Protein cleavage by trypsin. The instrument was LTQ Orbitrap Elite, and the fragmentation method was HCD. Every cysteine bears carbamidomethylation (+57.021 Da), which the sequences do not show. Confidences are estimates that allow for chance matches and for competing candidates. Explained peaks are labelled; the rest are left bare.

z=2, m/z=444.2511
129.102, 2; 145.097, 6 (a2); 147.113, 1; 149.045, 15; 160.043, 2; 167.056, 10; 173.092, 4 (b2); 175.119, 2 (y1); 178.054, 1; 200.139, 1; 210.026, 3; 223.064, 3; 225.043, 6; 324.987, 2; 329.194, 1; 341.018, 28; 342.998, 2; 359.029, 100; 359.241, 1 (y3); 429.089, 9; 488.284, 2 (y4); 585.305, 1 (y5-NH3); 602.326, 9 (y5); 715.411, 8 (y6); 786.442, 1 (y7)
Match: TAINEALR
Est. probability: 99%
Not ruled out: nothing close
Calculated mass: 886.4872 Da | Intensity explained: 15% | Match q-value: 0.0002 | Measured neutral mass: 886.488 Da